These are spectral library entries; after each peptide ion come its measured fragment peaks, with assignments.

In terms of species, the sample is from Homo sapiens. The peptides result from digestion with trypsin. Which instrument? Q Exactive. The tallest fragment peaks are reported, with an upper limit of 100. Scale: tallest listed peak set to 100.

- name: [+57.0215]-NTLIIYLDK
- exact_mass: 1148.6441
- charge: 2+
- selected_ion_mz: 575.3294
m/z;intensité;attribution
120.08;18;
125.41;8;
127.05;84;
129.10;23;y1-H2O
130.09;11;y1-NH3
136.08;29;imm(Y)
141.07;7;
144.08;37;a1
146.06;8;
147.11;30;y1
154.44;8;
168.08;13;
169.13;11;
172.07;12;b1
175.12;20;
183.08;32;
186.09;18;
197.13;11;
199.18;23;int(LI-CO)
200.10;60;
209.09;12;
210.09;18;
225.12;12;
227.18;48;int(LI)
228.10;73;
228.12;9;
238.08;12;
245.12;30;a2
245.76;9;
249.16;23;int(IY-CO)
251.10;16;
255.11;67;b2-H2O
256.09;21;b2-NH3
259.14;13;
262.14;89;y2
267.17;7;
272.17;24;
273.12;37;b2
277.15;48;int(IY)
300.17;11;
310.21;10;
323.17;11;
327.17;13;
338.21;26;
340.26;23;int(LII)
351.17;16;
368.19;15;b3-H2O
369.18;9;b3-NH3
375.22;51;y3
386.20;12;b3
390.24;35;int(IIY)
392.18;16;int(YLD)
475.33;12;
503.32;12;int(LIIY)
504.05;8;
505.27;15;int(IYLD)
535.30;9;
538.29;100;y4
539.33;8;
558.30;13;
651.37;88;y5
764.45;78;y6
877.54;43;y7
884.93;9;
982.57;11;
//
Confidence: strong